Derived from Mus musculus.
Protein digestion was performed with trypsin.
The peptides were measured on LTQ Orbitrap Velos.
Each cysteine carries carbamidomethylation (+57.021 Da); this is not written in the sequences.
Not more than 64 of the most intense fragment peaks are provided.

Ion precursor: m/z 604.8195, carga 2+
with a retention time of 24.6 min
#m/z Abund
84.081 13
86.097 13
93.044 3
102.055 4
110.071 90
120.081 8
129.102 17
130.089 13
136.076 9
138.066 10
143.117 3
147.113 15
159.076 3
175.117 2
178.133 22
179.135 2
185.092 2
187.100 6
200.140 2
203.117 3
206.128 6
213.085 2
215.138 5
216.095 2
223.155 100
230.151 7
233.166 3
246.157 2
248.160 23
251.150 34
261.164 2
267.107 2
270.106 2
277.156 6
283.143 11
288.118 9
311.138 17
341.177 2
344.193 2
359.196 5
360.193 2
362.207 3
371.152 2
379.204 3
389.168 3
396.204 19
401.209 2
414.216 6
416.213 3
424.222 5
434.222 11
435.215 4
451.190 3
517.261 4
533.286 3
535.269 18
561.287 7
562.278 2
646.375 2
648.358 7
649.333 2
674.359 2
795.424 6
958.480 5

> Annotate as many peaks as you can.
y1	147.113
y2	248.160
y4	434.222
y5	535.269
y6	648.358
y7	795.424
y8	958.480
b2	251.150
b3	414.216
b4	561.287
b5	674.359
y1-H2O	129.102
y2-H2O	230.151
y3-H2O	359.196
y4-H2O	416.213
y5-H2O	517.261
b3-H2O	396.204
b6-H2O 2+	379.204
a2	223.155
a4	533.286
a5	646.375
internal TG	159.076
internal IT	215.138
internal TGE-H2O	270.106
internal IY	277.156
internal YF-CO	283.143
internal TGE	288.118
internal YF	311.138
internal FIT	362.207
internal TGET	389.168
internal IYF	424.222
imm(K-NH3)	84.081
imm(L/I)	86.097
imm(E)	102.055
imm(H)	110.071
imm(F)	120.081
imm(Y)	136.076

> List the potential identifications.
HIYFITGETK
Probability correct: 99%

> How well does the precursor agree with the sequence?
theoretical_mz=604.8191; error=+0.6 ppm.

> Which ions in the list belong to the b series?
b2, b3, b4 and b5.